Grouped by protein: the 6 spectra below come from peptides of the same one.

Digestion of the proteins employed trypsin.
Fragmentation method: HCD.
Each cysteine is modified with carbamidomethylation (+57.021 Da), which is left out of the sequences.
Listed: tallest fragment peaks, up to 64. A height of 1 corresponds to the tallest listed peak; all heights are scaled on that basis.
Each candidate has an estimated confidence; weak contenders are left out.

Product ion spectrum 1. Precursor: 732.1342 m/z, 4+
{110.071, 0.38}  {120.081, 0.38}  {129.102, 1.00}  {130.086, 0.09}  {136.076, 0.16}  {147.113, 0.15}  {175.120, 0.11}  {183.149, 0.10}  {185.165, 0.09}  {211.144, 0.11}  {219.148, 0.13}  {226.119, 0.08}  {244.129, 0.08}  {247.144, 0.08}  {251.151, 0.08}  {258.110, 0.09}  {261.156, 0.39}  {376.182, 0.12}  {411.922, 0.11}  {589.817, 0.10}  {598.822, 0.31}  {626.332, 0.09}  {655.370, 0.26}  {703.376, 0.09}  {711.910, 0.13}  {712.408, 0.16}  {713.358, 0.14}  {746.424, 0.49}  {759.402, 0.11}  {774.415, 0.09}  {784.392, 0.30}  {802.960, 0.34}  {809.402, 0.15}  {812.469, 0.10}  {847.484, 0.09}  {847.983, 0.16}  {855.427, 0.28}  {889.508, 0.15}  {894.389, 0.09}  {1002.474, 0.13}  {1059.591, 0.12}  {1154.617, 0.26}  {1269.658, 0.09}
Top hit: KVQFAEALATHILSLATEM[Oxidation]AASHLDNK 0.99
Fragment matches: 110.07 -> immonium H; 120.08 -> immonium F; 129.10 -> y1-H2O; 130.09 -> y1-NH3; 147.11 -> y1; 211.14 -> b2-NH3; 244.13 -> y2-NH3; 251.15 -> internal HI; 261.16 -> y2; 376.18 -> y3; 589.82 -> b11-H2O++; 598.82 -> b11++; 626.33 -> y5; 655.37 -> b12++; 703.38 -> b6; 711.91 -> b13++; 712.41 -> b13++ M+1; 713.36 -> y6; 746.42 -> b14-H2O++; 774.42 -> b7; 784.39 -> y7; 802.96 -> b15-H2O++; 847.48 -> b16++; 847.98 -> b16++ M+1; 855.43 -> y8; 1002.47 -> y9; 1059.59 -> b10

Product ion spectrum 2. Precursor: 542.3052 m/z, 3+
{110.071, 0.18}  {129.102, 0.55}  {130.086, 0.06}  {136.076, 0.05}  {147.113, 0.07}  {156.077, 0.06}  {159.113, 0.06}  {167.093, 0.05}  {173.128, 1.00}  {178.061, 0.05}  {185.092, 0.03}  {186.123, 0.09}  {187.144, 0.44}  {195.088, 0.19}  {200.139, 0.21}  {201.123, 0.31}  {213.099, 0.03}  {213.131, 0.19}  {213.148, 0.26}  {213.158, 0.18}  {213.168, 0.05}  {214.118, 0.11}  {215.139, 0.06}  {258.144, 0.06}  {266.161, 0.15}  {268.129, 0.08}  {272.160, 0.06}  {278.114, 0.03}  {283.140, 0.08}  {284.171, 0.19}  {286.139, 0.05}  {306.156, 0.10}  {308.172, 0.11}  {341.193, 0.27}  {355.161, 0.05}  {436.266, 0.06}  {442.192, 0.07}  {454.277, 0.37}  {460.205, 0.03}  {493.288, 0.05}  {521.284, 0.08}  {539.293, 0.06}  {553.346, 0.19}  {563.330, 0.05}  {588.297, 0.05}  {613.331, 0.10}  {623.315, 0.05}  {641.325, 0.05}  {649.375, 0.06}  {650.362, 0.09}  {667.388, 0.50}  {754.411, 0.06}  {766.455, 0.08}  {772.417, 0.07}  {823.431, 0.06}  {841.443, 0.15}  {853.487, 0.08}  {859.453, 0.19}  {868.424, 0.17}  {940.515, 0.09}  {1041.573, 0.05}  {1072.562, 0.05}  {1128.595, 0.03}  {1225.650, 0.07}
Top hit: SLAKPSTSSVNVLGHK 0.99
Fragment matches: 110.07 -> immonium H; 129.10 -> y1-H2O; 130.09 -> y1-NH3; 147.11 -> y1; 167.09 -> internal GH-CO; 173.13 -> a2; 185.09 -> internal PS; 186.12 -> internal VN-CO; 195.09 -> internal GH; 200.14 -> internal AK; 201.12 -> b2; 213.16 -> internal VL; 214.12 -> internal VN; 266.16 -> y2-H2O; 268.13 -> internal PST-H2O; 272.16 -> b3; 284.17 -> y2; 286.14 -> internal PST; 308.17 -> internal LGH; 341.19 -> y3; 436.27 -> y4-H2O; 454.28 -> y4; 460.21 -> internal PSTSS; 521.28 -> y10++; 553.35 -> y5; 613.33 -> y12++; 650.36 -> y6-NH3; 667.39 -> y6; 754.41 -> b8-H2O; 766.46 -> y7; 772.42 -> b8; 841.44 -> b9-H2O; 853.49 -> y8; 859.45 -> b9; 940.52 -> y9; 1041.57 -> y10; 1072.56 -> b11; 1128.60 -> y11; 1225.65 -> y12

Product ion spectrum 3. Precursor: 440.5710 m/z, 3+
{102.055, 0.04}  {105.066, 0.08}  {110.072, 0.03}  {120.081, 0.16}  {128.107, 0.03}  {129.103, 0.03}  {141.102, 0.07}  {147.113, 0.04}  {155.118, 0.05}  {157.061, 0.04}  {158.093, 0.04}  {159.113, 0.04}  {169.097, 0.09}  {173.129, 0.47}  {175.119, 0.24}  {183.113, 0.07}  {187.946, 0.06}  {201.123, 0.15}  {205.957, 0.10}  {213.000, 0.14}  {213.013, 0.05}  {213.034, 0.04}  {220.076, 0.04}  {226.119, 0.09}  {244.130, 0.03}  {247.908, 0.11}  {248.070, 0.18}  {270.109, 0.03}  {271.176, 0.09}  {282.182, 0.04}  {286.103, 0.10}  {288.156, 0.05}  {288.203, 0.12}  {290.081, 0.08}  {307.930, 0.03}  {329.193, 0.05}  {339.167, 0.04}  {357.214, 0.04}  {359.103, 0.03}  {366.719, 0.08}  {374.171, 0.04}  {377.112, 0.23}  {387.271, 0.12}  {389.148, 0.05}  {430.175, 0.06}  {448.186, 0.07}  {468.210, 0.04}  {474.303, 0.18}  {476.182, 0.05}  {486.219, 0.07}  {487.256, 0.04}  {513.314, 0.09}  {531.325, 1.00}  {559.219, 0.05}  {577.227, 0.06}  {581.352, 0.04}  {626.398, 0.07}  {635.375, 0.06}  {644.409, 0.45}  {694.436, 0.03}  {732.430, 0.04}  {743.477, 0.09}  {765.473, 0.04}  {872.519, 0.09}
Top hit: SISCEVLGSVLR 0.99
Fragment matches: 102.06 -> immonium E; 158.09 -> y1-NH3; 173.13 -> a2; 175.12 -> y1; 183.11 -> b2-H2O; 201.12 -> b2; 220.08 -> internal SC-CO; 226.12 -> internal GSV-H2O; 244.13 -> internal GSV; 248.07 -> internal SC; 271.18 -> y2-NH3; 288.16 -> b3; 288.20 -> y2; 290.08 -> internal CE; 357.21 -> internal VLGS; 359.10 -> internal SCE-H2O; 377.11 -> internal SCE; 387.27 -> y3; 389.15 -> internal CEV; 430.18 -> b4-H2O; 448.19 -> b4; 474.30 -> y4; 476.18 -> internal SCEV; 513.31 -> y5-H2O; 531.33 -> y5; 559.22 -> b5-H2O; 577.23 -> b5; 626.40 -> y6-H2O; 644.41 -> y6; 743.48 -> y7; 872.52 -> y8

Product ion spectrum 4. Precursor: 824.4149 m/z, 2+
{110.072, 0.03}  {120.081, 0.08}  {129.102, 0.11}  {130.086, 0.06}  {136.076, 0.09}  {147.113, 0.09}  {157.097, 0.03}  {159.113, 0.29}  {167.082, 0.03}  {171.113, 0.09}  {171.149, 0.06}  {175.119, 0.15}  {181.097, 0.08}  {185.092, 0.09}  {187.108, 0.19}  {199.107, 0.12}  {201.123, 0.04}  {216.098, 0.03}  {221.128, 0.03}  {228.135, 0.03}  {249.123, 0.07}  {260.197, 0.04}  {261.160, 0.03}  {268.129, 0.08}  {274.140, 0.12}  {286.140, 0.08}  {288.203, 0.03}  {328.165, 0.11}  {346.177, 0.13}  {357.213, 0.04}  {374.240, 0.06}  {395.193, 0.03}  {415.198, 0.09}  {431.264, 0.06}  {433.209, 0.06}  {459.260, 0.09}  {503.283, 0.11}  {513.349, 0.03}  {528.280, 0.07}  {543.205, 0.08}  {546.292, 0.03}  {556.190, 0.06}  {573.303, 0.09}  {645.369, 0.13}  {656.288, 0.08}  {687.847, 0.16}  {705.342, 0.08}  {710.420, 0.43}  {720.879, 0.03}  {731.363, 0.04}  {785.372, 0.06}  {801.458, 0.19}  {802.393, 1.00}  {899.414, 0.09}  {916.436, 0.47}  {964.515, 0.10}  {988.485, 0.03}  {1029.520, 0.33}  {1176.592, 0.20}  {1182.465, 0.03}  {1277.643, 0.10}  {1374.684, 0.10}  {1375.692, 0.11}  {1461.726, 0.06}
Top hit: SVSPTFLNPSDENLK 0.99
Fragment matches: 120.08 -> immonium F; 129.10 -> y1-H2O; 130.09 -> y1-NH3; 147.11 -> y1; 157.10 -> internal SP-CO; 159.11 -> a2; 167.08 -> internal SP-H2O; 171.11 -> internal PT-CO; 181.10 -> internal PT-H2O; 185.09 -> internal SP; 187.11 -> b2; 199.11 -> internal PT; 221.13 -> internal TF-CO; 228.14 -> internal LN; 249.12 -> internal TF; 260.20 -> y2; 261.16 -> internal FL; 268.13 -> internal SPT-H2O; 274.14 -> b3; 286.14 -> internal SPT; 328.17 -> internal PTF-H2O; 346.18 -> internal PTF; 357.21 -> y3-NH3; 374.24 -> y3; 433.21 -> internal SPTF; 459.26 -> internal PTFL; 503.28 -> y4; 543.21 -> internal PSDEN; 573.30 -> internal PTFLN; 656.29 -> internal PSDENL; 687.85 -> y12++; 705.34 -> y6; 731.36 -> y13++; 785.37 -> y7-NH3; 802.39 -> y7; 899.41 -> y8-NH3; 916.44 -> y8; 1029.52 -> y9; 1176.59 -> y10; 1277.64 -> y11; 1374.68 -> y12; 1375.69 -> y12 M+1; 1461.73 -> y13

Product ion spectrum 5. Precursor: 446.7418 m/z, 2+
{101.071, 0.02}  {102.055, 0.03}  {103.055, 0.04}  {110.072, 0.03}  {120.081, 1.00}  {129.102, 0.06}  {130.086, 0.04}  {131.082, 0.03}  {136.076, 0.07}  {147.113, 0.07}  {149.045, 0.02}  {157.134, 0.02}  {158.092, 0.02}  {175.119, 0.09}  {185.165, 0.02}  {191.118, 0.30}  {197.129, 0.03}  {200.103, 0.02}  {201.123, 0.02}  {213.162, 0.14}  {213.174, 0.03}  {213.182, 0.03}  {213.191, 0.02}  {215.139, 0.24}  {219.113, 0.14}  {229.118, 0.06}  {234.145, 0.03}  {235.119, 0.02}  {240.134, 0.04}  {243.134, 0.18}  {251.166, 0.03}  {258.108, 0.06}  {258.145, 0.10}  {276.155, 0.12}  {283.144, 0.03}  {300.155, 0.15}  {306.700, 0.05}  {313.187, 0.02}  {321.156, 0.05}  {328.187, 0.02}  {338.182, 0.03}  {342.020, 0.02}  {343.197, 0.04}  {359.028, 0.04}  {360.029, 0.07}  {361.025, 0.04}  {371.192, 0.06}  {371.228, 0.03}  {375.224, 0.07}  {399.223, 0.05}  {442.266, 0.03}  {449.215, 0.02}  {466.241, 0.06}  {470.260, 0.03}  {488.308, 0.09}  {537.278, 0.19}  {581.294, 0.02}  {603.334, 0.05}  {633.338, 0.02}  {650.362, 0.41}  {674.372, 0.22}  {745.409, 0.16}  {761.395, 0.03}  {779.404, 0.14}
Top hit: FAADLVEK 0.99
Fragment matches: 102.06 -> immonium E; 120.08 -> immonium F; 129.10 -> y1-H2O; 130.09 -> y1-NH3; 147.11 -> y1; 185.17 -> internal LV-CO; 191.12 -> a2; 201.12 -> internal DL-CO; 213.16 -> internal LV; 219.11 -> b2; 229.12 -> internal DL; 258.11 -> internal AAD; 258.15 -> y2-H2O; 276.16 -> y2; 300.16 -> internal ADL; 328.19 -> internal DLV; 371.19 -> internal AADL; 375.22 -> y3; 399.22 -> internal ADLV; 488.31 -> y4; 603.33 -> y5; 674.37 -> y6; 745.41 -> y7

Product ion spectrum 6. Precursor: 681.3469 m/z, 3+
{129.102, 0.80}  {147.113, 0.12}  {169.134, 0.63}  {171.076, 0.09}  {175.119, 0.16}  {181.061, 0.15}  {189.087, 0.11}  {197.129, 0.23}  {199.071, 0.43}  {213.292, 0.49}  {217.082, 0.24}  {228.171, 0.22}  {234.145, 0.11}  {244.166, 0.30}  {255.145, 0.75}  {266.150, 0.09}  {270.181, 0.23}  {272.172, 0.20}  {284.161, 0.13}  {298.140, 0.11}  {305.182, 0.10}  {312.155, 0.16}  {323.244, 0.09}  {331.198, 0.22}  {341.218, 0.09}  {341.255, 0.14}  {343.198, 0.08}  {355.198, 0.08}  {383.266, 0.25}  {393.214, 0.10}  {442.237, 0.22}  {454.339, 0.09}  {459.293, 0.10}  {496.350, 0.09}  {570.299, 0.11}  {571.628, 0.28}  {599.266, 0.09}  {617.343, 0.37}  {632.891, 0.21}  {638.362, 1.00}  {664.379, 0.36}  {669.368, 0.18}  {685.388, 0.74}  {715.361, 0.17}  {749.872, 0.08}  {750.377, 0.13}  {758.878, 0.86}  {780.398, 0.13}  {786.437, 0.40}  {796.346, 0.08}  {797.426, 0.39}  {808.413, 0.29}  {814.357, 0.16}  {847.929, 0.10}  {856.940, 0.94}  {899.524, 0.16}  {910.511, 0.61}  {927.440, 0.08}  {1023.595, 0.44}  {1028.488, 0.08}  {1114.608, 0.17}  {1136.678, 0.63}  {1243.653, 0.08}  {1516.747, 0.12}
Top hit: ESLPVSGEESQLTPEKSPK 0.99
Fragment matches: 129.10 -> y1-H2O; 147.11 -> y1; 189.09 -> a2; 199.07 -> b2-H2O; 217.08 -> b2; 244.17 -> y2; 266.15 -> internal PVS-H2O; 284.16 -> internal PVS; 312.16 -> b3-H2O; 331.20 -> y3; 343.20 -> y6++; 355.20 -> internal PEK; 459.29 -> y4; 571.63 -> y16+++; 599.27 -> internal PVSGEE; 685.39 -> y6; 715.36 -> y13++; 749.87 -> y14-H2O++; 750.38 -> y14-H2O++ M+1; 758.88 -> y14++; 786.44 -> y7; 808.41 -> y15++; 847.93 -> y16-H2O++; 856.94 -> y16++; 899.52 -> y8; 1114.61 -> y10; 1243.65 -> y11; 1516.75 -> y14

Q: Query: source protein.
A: A-kinase anchor protein 11 (AKAP11, Q9UKA4, Homo sapiens).